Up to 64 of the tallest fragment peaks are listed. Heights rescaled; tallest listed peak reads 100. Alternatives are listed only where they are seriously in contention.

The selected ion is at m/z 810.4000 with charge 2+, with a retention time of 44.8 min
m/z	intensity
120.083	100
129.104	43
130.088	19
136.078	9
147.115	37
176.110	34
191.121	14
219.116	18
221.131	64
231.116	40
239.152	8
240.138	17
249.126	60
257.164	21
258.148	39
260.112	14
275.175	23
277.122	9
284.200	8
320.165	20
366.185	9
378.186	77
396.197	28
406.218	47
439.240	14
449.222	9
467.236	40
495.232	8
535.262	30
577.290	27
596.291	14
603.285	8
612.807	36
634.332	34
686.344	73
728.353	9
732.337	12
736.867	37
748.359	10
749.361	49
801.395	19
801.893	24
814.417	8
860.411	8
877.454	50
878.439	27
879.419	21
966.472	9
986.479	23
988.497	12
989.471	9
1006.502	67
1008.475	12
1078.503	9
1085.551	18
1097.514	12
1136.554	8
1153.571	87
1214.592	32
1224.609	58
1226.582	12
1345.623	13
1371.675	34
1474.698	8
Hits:
1. FTFAFEKDVEMQK, probability 99%
Modified residues: none | Elemental formula: C75H110N16O22S | Theoretical neutral mass: 1618.7701 Da | Mass error: +9.5 ppm | Protein: Putative cleavage and polyadenylation specificity factor subunit 4-like protein (CPSF4L, A6NMK7) | Location: 11-23 | Taxon: Homo sapiens
Assignments:
147.115,y1 +K
275.175,y2 +Q
406.218,y3 +M
535.262,y4 +E
634.332,y5 +V
749.361,y6 +D
877.454,y7 +K
1006.502,y8 +E
1153.571,y9 +F
577.290,y9++
1224.609,y10 +A
612.807,y10++
1371.675,y11 +F
686.344,y11++
736.867,y12++ +T
249.126,b2 +FT
396.197,b3 +F
467.236,b4 +A
986.479,b8
1085.551,b9 +V
1214.592,b10 +E
1345.623,b11 +M
129.104,y1-H2O
130.088,y1-NH3
257.164,y2-H2O
258.148,y2-NH3
732.337,y6-NH3
988.497,y8-H2O
989.471,y8-NH3
1136.554,y9-NH3
728.353,y12-NH3++
231.116,b2-H2O
378.186,b3-H2O
449.222,b4-H2O
596.291,b5-H2O
221.131,a2
439.240,a4
801.395,prec-H2O++
801.893,prec-NH3++
191.121,internal-FA-CO
219.116,internal-FA
260.112,internal-MQ
277.122,internal-FE
320.165,internal-TFA
366.185,internal-FAF
495.232,internal-FAFE
120.083,imm. F

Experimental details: Species of origin: Homo sapiens. The peptides come from proteins digested with trypsin. Fragmentation was carried out by HCD.